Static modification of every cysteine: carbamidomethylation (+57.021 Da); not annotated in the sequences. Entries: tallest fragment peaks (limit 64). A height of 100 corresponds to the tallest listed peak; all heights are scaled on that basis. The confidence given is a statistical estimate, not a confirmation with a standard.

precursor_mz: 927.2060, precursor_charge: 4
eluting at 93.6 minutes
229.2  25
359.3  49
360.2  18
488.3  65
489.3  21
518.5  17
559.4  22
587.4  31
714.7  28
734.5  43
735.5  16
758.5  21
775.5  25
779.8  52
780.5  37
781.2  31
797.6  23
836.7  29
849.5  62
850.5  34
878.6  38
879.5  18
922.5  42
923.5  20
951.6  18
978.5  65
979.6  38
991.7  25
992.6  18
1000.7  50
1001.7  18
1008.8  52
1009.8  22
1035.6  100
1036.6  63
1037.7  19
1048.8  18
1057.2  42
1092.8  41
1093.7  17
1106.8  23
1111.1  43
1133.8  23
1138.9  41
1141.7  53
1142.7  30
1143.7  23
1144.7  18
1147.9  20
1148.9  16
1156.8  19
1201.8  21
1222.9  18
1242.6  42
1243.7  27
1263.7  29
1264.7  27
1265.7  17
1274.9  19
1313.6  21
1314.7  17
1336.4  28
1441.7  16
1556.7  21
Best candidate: KIEFEQFLPMMQAISNNKDQATYEDFVEGLR(+14.02)
Estimated confidence: 0.80
Runners-up: KIEFEQFLPMMQAISNNKDQATYEDFVE(+14.02)GLR, probability 0.05
Organism: Homo sapiens
What each peak is (top candidate):
m/z 359.3: y3+
m/z 488.3: y4+
m/z 587.4: y5+
m/z 734.5: y6+
m/z 849.5: y7+
m/z 978.5: y8+
m/z 1141.7: y9+
m/z 1242.6: y10+
m/z 1313.6: y11+
m/z 1441.7: y12+
m/z 1556.7: y13+
m/z 1000.7: y17++
m/z 1057.2: y18++
m/z 1092.8: y19++
m/z 1156.8: y20++
m/z 1336.4: y23++
m/z 775.5: b6+
m/z 922.5: b7+
m/z 1035.6: b8+
m/z 518.5: b8++
m/z 1263.7: b10+
m/z 797.6: b13++
m/z 758.5: b6-NH3+
m/z 991.7: y17-H2O++ or b25+++
m/z 489.3: y4+ M+1
m/z 735.5: y6+ M+1
m/z 850.5: y7+ M+1
m/z 923.5: b7+ M+1
m/z 979.6: y8+ M+1
m/z 1036.6: b8+ M+1
m/z 1142.7: y9+ M+1
m/z 1243.7: y10+ M+1
m/z 1264.7: b10+ M+1
m/z 1314.7: y11+ M+1

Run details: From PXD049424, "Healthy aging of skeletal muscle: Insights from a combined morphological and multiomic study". Sample origin: Homo sapiens. Protease used: trypsin. Instrument: Orbitrap Fusion Lumos (fragmentation by HCD). The fragment scans are low resolution (about ±0.5 m/z).